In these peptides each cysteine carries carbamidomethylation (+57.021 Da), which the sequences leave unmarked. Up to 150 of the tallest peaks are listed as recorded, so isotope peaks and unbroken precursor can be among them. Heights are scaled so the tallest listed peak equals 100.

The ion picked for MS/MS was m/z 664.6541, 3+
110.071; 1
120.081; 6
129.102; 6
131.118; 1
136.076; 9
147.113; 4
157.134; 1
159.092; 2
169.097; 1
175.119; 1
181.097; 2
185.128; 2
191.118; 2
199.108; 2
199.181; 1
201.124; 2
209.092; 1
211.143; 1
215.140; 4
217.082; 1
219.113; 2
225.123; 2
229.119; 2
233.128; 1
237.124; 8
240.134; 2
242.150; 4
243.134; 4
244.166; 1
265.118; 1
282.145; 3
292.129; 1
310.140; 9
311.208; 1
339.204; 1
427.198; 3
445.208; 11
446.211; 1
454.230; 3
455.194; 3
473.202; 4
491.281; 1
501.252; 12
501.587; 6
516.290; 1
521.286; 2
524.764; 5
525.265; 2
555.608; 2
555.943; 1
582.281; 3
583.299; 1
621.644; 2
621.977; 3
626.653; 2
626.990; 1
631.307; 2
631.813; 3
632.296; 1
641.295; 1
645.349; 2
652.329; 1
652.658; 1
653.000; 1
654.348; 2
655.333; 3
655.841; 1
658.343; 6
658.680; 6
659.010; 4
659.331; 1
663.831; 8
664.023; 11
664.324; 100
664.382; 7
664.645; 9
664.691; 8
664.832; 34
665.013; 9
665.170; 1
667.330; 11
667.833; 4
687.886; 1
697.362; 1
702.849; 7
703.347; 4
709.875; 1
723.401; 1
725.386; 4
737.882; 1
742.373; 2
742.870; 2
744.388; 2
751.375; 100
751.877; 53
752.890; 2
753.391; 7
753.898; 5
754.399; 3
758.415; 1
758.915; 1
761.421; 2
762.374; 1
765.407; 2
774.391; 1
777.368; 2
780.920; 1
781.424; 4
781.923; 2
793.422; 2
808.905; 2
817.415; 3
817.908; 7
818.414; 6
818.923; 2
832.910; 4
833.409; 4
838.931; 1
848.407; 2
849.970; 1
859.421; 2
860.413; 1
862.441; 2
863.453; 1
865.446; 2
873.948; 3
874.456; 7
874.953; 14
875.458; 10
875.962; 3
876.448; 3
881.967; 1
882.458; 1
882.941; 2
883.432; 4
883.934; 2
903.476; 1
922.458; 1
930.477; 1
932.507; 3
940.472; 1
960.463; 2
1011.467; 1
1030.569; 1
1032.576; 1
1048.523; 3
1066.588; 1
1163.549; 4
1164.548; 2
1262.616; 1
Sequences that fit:
1. EPTYPAAVDWHAYASSVK: very high
Precursor neutral mass: 1990.940 Da
Explained peaks: 110.071 imm. H; 129.102 y1-H2O; 136.076 imm. Y; 147.113 y1; 159.092 imm. W; 169.097 int(PA); 199.108 a2; 209.092 b2-H2O; 237.124 int(TY-CO); 240.134 int(PAA); 242.150 int(AAV); 265.118 int(TY); 310.140 b3-H2O; 339.204 int(PAAV); 454.230 int(PAAVD); 473.202 b4-H2O; 491.281 y5; 524.764 y9++; 525.265 y9++ isotope; 555.608 y15+++; 555.943 y15+++ isotope; 582.281 y10++; 621.644 y17+++; 621.977 y17+++ isotope; 631.813 y11++; 641.295 b6-H2O; 654.348 y6; 667.330 y12++; 667.833 y12++ isotope; 702.849 y13++; 703.347 y13++ isotope; 725.386 y7; 742.373 y14-H2O++; 742.870 y14-H2O++ isotope; 751.375 y14++; 751.877 y14++ isotope; 832.910 y15++; 833.409 y15++ isotope; 862.441 y8; 883.432 y16++; 883.934 y16++ isotope; 1048.523 y9; 1163.549 y10; 1164.548 y10 isotope; 1262.616 y11

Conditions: Sample details: run type: standard. Method used for fragmentation: HCD. These are synthetic peptides, not a digest.